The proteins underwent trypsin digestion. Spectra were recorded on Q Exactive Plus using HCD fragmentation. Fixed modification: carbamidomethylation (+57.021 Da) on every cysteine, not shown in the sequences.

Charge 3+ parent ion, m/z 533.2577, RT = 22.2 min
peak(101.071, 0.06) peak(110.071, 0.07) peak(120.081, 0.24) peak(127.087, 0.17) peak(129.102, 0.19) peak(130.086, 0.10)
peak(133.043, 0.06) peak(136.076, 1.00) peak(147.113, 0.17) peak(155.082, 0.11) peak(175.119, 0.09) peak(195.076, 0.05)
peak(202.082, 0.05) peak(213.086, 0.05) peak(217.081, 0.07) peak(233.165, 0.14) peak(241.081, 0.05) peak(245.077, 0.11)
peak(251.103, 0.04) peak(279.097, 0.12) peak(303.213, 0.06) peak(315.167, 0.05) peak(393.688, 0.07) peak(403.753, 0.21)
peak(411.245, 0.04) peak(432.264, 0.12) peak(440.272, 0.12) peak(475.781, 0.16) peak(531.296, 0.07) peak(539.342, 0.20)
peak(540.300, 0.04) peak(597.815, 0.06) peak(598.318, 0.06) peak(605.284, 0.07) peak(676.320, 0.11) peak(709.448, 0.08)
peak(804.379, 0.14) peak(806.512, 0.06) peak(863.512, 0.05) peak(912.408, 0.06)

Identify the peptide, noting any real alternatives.
* [Gln->pyro-Glu]-QEYDESGPGIVHRK [99%]

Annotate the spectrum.
101.071	imm Q
110.071	imm H
127.087	GP-CO internal
129.102	y1-H2O
130.086	y1-NH3
136.076	imm Y
147.113	y1
155.082	GP internal
213.086	a2
217.081	ES internal
241.081	b2
245.077	DE internal
251.103	YD-CO internal
279.097	YD internal
303.213	y2
403.753	y7^2
432.264	y8^2
440.272	y3
475.781	y9^2
531.296	y10-H2O^2
539.342	y4
540.300	y10^2
597.815	y11^2
598.318	y11^2 13C
709.448	y6
863.512	y8

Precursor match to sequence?
Calc. m/z 533.2584, error -1.2 ppm.